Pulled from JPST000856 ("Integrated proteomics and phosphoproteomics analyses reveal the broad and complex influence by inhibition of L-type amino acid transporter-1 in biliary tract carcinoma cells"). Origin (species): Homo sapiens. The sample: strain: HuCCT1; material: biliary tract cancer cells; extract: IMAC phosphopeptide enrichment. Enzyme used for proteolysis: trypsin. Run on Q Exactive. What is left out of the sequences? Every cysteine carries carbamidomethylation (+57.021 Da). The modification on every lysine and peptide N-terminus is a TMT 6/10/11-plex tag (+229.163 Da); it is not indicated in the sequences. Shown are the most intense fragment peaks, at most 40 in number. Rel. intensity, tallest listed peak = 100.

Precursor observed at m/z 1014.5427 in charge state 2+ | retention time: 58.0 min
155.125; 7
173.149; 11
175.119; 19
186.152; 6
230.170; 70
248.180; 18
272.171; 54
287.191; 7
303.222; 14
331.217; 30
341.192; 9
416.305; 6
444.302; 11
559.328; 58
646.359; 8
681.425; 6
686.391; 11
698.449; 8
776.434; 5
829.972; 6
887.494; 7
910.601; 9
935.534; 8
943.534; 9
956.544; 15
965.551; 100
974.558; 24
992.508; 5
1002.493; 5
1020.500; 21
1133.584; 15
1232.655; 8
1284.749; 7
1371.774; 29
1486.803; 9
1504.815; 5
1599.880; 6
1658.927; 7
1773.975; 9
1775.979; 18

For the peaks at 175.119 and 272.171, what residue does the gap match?
The match is proline (P): gap 97.052, residue mass 97.053.

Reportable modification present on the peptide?
The answer is yes: phosphorylation on S12.

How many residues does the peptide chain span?
Number of residues: 14.

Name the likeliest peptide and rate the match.
- TLDSGTSEIVKS[Phospho]PR (prob. 99%)

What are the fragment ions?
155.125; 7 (?)
173.149; 11 (?)
175.119; 19 (y1)
186.152; 6 (?)
230.170; 70 (tag ion)
248.180; 18 (?)
272.171; 54 (y2)
287.191; 7 (?)
303.222; 14 (a1)
331.217; 30 (b1)
341.192; 9 (y3-H3PO4)
416.305; 6 (a2)
444.302; 11 (b2)
559.328; 58 (b3)
646.359; 8 (b4)
681.425; 6 (?)
686.391; 11 (y11-H3PO4²⁺)
698.449; 8 (y4-H3PO4)
776.434; 5 (?)
829.972; 6 (b12-H3PO4²⁺)
887.494; 7 (?)
910.601; 9 (y6-H3PO4)
935.534; 8 (?)
943.534; 9 (?)
956.544; 15 (?)
965.551; 100 (p-H3PO4²⁺)
974.558; 24 (?)
992.508; 5 (a8)
1002.493; 5 (b8-H2O)
1020.500; 21 (b8)
1133.584; 15 (b9)
1232.655; 8 (b10)
1284.749; 7 (y10-H3PO4)
1371.774; 29 (y11-H3PO4)
1486.803; 9 (y12-H3PO4)
1504.815; 5 (?)
1599.880; 6 (y13-H3PO4)
1658.927; 7 (b12-H3PO4)
1773.975; 9 (?)
1775.979; 18 (?)

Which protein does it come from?
ESF1 homolog (ESF1, Q9H501), residues 187 to 200.

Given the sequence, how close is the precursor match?
m/z (calc) = 1014.5426; error = +0.1 ppm.

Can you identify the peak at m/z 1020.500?
The peak at m/z 1020.500 belongs to b8, i.e. the first 8 residues (TLDSGTSE), charge 1+.

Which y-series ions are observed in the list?
y1 and y2.